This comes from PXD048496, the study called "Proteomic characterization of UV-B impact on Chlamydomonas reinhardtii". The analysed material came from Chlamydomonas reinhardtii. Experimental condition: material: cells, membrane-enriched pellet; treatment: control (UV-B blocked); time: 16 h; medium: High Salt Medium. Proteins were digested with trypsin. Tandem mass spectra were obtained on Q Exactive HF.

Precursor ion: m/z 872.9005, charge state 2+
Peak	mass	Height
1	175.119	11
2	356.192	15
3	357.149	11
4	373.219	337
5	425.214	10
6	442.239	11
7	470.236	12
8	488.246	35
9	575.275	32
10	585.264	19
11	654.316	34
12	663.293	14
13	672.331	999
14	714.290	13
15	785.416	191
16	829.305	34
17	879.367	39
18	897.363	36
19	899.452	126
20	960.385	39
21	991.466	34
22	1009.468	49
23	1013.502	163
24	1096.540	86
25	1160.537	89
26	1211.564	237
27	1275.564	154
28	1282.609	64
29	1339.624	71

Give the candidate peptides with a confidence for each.
LGGGGGADM(+15.99)NNLPSDPTR
P(correct): 99%

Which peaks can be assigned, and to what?
y1: 175.119
y3-NH3: 356.192
y3: 373.219
a7: 442.239
b7: 470.236
y4: 488.246
y5: 575.275
b8: 585.264
y6-H2O: 654.316
y6: 672.331
b9-H2O: 714.290
y7: 785.416
y8: 899.452
b11: 960.385
b12-CH4SO: 1009.468
y9: 1013.502
y10-CH4SO: 1096.540
y10: 1160.537
y11-CH4SO: 1211.564
y11: 1275.564
y12-CH4SO: 1282.609
y13-CH4SO: 1339.624

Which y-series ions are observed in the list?
y1, y3, y4, y5, y6, y7, y8, y9, y10 and y11.